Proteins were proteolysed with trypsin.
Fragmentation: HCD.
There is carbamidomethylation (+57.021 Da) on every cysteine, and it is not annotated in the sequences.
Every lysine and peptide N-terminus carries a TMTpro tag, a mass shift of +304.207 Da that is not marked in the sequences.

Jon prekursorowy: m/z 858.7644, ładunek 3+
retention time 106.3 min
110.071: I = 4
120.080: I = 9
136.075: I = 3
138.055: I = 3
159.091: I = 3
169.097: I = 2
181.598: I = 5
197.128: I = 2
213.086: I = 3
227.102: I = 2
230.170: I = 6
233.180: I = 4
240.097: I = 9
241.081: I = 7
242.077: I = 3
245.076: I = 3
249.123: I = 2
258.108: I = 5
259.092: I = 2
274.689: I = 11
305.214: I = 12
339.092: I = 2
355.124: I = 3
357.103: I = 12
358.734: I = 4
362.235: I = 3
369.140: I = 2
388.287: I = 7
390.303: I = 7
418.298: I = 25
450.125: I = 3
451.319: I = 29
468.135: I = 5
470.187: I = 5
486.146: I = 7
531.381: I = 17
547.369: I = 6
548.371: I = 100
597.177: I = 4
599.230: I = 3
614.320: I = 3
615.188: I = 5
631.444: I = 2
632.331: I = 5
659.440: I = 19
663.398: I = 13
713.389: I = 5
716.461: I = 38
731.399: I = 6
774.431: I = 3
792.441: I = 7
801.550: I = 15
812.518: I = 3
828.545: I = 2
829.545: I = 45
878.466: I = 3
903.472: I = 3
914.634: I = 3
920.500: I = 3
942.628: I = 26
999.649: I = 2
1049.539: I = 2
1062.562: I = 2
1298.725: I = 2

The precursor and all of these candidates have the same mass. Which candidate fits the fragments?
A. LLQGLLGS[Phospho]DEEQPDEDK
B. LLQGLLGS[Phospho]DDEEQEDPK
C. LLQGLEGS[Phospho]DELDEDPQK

B

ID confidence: 99%
Fragment assignments: y1 = 451.32, y2 = 548.37, y2 2+ = 274.69, y3 = 663.40, y4 = 792.44, y5 = 920.50, y6 = 1049.54, b1 = 418.30, b2 = 531.38, b3 = 659.44, b4 = 716.46, b5 = 829.55, b6 = 942.63, b7 = 999.65, y4-H2O = 774.43, y5-NH3 = 903.47, b5-NH3 = 812.52, b10-H3PO4 = 1298.73, a1 = 390.30, a3 = 631.44, a5 = 801.55, a6 = 914.63, internal-DP = 213.09, internal-EQ-H2O = 240.10, internal-EE-H2O = 241.08, internal-DE = 245.08, internal-EQ = 258.11, internal-EE = 259.09, internal-QEDP = 470.19, intact tag = 305.21